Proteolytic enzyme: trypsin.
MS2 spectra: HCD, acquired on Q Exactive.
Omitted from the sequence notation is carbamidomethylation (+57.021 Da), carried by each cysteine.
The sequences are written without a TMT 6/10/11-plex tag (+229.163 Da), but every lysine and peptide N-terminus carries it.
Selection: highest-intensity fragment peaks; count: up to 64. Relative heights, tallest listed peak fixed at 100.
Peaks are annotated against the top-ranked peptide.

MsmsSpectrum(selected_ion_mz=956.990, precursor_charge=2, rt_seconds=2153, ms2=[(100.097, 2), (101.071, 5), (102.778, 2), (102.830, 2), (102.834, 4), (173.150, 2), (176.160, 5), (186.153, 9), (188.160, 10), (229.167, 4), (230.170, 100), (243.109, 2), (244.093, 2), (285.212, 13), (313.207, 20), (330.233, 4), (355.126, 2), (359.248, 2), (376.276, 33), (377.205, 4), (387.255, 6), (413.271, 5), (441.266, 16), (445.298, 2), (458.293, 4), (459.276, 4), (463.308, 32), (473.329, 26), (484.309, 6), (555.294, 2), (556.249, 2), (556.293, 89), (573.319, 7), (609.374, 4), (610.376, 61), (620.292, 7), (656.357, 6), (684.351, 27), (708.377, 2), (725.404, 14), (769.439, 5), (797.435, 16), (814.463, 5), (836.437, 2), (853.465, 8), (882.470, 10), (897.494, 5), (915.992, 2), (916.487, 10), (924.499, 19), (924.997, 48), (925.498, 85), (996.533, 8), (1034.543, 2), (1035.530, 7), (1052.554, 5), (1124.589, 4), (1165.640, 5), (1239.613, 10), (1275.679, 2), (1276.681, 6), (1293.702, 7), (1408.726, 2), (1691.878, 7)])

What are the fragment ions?
230.170: tag ion | 556.293: b3-CH4SO | 925.498: b6-CH4SO | 610.376: y3 | 924.997: parent-CH4SO++ | 376.276: y1 | 463.308: y2 | 684.351: b4-CH4SO | 924.499: y6 | 797.435: b5-CH4SO | 441.266: b2-CH4SO | 725.404: y4 | 1239.613: b9-CH4SO | 853.465: y5 | 996.533: b7-CH4SO | 620.292: b3 | 1293.702: y9 | 1035.530: y7-NH3 | 1276.681: y9-NH3 | 1165.640: y8 | 1052.554: y7 | 101.071: imm Q | 1124.589: b8-CH4SO | 377.205: b1 | 1275.679: y9-H2O | 359.248: y1-NH3 | 445.298: y2-H2O | 1408.726: y10 | 1034.543: y7-H2O | 836.437: y5-NH3 | 708.377: y4-NH3

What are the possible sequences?
#1 M(ox)QDQLQAQDFSK, 0.90

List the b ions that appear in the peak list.
b1 and b3.

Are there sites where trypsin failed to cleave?
No missed cleavages.

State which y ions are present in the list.
y1, y2, y3, y4, y5, y6, y7, y8, y9 and y10.

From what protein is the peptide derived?
EH domain-containing protein 3 (Ehd3, Q9QXY6), residues 359 to 370.